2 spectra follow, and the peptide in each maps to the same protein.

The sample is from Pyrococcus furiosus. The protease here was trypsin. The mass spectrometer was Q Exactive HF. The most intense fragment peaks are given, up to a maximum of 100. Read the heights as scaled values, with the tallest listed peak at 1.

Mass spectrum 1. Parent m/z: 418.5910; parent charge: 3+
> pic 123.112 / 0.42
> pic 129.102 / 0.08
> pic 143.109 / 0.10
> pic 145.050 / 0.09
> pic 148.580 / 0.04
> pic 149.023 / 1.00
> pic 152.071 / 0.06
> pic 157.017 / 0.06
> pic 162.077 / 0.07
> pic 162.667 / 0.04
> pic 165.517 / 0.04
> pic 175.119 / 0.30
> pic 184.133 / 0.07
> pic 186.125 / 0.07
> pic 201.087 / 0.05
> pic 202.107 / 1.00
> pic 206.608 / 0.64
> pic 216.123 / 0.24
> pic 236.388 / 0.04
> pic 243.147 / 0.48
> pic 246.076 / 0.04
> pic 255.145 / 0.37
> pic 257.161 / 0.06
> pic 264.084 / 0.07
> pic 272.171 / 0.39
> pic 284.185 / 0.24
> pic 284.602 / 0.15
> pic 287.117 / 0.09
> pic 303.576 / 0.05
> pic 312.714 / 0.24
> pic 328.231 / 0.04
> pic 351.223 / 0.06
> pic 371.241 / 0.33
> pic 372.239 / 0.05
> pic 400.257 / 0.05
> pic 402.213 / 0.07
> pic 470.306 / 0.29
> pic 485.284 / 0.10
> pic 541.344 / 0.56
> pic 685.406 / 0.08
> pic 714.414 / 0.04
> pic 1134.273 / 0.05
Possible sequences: {"GKTIIAEAVVPR": "99%"}
Assignments: y1 at 175.119; y2 at 272.171; y3 at 371.241; y4 at 470.306; y5 at 541.344; b2 at 186.125; b4 at 400.257; y2-NH3 at 255.145

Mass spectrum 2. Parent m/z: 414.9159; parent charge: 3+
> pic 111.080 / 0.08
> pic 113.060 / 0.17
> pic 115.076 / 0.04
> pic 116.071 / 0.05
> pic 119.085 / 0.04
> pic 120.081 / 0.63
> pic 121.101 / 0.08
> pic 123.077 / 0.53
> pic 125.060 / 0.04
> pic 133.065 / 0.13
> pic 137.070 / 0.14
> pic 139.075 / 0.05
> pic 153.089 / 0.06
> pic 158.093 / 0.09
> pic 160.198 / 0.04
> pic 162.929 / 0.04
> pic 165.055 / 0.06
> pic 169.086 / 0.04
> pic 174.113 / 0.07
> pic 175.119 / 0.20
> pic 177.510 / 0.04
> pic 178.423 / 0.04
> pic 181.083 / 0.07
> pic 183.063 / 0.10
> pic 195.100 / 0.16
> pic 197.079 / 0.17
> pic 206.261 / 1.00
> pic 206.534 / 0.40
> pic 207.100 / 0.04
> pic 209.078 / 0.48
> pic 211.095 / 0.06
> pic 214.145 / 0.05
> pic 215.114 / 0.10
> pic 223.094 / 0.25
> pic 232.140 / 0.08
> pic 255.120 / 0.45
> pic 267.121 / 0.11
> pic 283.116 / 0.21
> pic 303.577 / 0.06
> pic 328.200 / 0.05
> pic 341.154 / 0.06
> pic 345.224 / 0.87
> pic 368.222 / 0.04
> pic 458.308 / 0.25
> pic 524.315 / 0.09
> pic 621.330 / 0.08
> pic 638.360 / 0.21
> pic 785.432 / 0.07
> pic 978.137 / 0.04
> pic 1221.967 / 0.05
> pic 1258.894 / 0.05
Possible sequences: {"KPNALNFILGR": "99%"}
Assignments: y1 at 175.119; y2 at 232.140; y3 at 345.224; y4 at 458.308; b5 at 524.315; b6 at 638.360; b7 at 785.432; y1-NH3 at 158.093; y2-NH3 at 215.114; y3-NH3 at 328.200; b6-NH3 at 621.330; F immonium at 120.081

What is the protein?
3-hydroxy-3-methylglutaryl coenzyme A reductase (PF1848, Q8TZX7).

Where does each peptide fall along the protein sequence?
KPNALNFILGR (233-243), GKTIIAEAVVPR (244-255).

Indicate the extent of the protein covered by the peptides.
Coverage 6% (23/408 residues).